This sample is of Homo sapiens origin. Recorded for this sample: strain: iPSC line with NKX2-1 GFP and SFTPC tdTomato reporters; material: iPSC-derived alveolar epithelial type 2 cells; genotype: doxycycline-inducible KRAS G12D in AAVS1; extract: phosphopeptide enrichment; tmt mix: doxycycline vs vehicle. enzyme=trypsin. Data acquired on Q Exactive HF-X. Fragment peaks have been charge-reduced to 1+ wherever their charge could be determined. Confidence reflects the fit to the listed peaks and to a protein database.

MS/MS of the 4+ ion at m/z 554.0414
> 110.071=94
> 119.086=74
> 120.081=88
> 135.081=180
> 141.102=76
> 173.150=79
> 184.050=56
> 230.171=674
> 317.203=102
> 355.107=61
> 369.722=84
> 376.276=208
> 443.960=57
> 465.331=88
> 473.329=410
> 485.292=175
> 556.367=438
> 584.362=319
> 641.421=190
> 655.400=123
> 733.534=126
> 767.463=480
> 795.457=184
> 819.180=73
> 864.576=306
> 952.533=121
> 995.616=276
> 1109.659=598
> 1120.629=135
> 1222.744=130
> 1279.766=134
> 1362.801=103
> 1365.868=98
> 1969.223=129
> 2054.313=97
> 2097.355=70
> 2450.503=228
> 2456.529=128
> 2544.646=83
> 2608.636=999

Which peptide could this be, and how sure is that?
[TMT6plex]-SVS[Phospho]VAT[Phospho]GLNMMK[TMT6plex]K[TMT6plex] (very high, 98%)

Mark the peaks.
{"whole tag": 230.17, "b1+": 317.20, "y1+": 376.28, "b3-H3PO4+": 485.29, "b4-H3PO4+": 584.36, "b5-H3PO4+": 655.40, "y2+": 733.53, "y3+": 864.58, "y4+": 995.62, "y5+": 1109.66, "y6+": 1222.74, "y7+": 1279.77, "y8-H3PO4+": 1362.80}

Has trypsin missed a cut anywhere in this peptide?
1, after K12.

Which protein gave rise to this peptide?
BAR/IMD domain-containing adapter protein 2-like 1 (BAIAP2L1, Q9UHR4), residues 329 to 341.

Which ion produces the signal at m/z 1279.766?
The peak at m/z 1279.766 comes from y7+, that is, the last 7 residues (GLNMMKK), charge 1+.

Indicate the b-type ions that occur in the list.
b1.